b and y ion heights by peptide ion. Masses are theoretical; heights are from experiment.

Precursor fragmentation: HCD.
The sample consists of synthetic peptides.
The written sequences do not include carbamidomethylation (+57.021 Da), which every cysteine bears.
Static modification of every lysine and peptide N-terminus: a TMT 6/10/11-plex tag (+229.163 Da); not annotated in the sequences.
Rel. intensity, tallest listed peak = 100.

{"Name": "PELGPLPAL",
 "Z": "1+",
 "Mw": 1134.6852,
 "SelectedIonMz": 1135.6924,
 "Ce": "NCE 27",
 "ms2": [[300.192, 11, "y3"], [456.266, 25, "b2"], [510.329, 3, "y5"], [569.350, 50, "b3"], [626.371, 39, "b4"], [680.434, 3, "y7"], [723.424, 5, "b5"], [836.508, 100, "b6"], [933.561, 3, "b7"], [1004.598, 32, "b8"]]}

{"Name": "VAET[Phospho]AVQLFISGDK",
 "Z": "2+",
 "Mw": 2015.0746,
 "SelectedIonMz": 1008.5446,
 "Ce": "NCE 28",
 "ms2": [[329.239, 41, "b1"], [376.276, 100, "y1"], [400.276, 19, "b2"], [529.318, 37, "b3"], [548.324, 20, "y3"], [635.356, 46, "y4"], [710.332, 11, "b4"], [748.440, 25, "y5"], [880.438, 37, "b6"], [895.509, 40, "y6"], [1121.581, 20, "b8"], [1136.651, 54, "y8"], [1235.720, 23, "y9"], [1268.649, 13, "b9"], [1306.757, 49, "y10"], [1381.733, 10, "b10"], [1640.813, 12, "b13"], [1687.851, 9, "y13"]]}

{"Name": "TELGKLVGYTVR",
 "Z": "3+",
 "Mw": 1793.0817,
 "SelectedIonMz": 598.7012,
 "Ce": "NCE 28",
 "ms2": [[175.119, 100, "y1"], [274.187, 8, "y2"], [331.218, 16, "b1"], [460.260, 26, "b2"], [494.316, 20, "b5^2+"], [550.858, 42, "b6^2+"], [595.320, 21, "y5"], [600.392, 73, "b7^2+"], [611.379, 13, "y9^2+"], [628.903, 30, "b8^2+"], [667.922, 49, "y10^2+"], [694.388, 9, "y6"], [710.434, 41, "b9^2+"], [732.443, 24, "y11^2+"], [760.958, 66, "b10^2+"], [807.472, 9, "y7"], [810.492, 58, "b11^2+"]]}

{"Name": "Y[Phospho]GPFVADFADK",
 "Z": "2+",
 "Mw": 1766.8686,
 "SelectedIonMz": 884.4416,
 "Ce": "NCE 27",
 "ms2": [[376.276, 100, "y1"], [473.200, 23, "b1"], [491.303, 10, "y2"], [530.221, 11, "b2"], [562.340, 11, "y3"], [709.408, 68, "y4"], [774.343, 9, "b4"], [824.435, 16, "y5"], [873.411, 26, "b5"], [895.472, 23, "y6"], [944.448, 9, "b6"], [994.541, 7, "y7"], [1059.475, 54, "b7"], [1206.543, 5, "b8"], [1238.662, 6, "y9"], [1277.581, 6, "b9"], [1295.683, 14, "y10"], [1392.607, 43, "b10"]]}

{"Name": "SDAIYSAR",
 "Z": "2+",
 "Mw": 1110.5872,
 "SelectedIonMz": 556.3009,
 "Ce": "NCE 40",
 "ms2": [[175.119, 100, "y1"], [246.156, 7, "y2"], [317.202, 8, "b1"], [333.188, 7, "y3"], [432.229, 51, "b2"], [496.251, 13, "y4"], [503.266, 50, "b3"], [609.336, 6, "y5"], [616.350, 73, "b4"], [680.373, 55, "y6"], [779.414, 26, "b5"], [795.400, 10, "y7"], [866.446, 15, "b6"]]}

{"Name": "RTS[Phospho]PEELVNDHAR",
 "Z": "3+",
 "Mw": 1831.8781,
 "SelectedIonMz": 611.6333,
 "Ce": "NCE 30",
 "ms2": [[175.119, 27, "y1"], [193.639, 3, "b1^2+"], [244.163, 4, "b2^2+"], [246.156, 7, "y2"], [306.646, 2, "y5^2+"], [327.662, 77, "b3^2+"], [383.215, 100, "y3"], [386.271, 2, "b1"], [412.722, 5, "y7^2+"], [440.710, 53, "b5^2+"], [498.242, 9, "y4"], [505.231, 67, "b6^2+"], [541.765, 2, "y9^2+"], [561.773, 34, "b7^2+"], [590.291, 73, "y10^2+"], [654.317, 6, "b3"], [711.353, 30, "y6"], [725.842, 44, "b10^2+"], [794.372, 4, "b11^2+"], [824.437, 26, "y7"], [829.891, 5, "b12^2+"], [953.480, 25, "y8"], [1082.522, 3, "y9"], [1179.575, 52, "y10"]]}

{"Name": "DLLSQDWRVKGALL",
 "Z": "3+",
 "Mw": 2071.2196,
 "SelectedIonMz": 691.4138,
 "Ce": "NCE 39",
 "ms2": [[132.102, 1, "y1"], [245.186, 2, "y2"], [345.197, 39, "b1"], [458.281, 27, "b2"], [493.340, 1, "y7^2+"], [571.365, 25, "b3"], [586.379, 100, "y8^2+"], [622.335, 1, "b8^2+"], [658.397, 12, "b4"], [730.502, 5, "y5"], [751.438, 4, "y11^2+"], [786.456, 5, "b5"], [807.980, 5, "y12^2+"], [829.571, 5, "y6"], [864.522, 7, "y13^2+"], [879.009, 2, "b11^2+"], [901.483, 45, "b6"], [1171.751, 2, "y8"]]}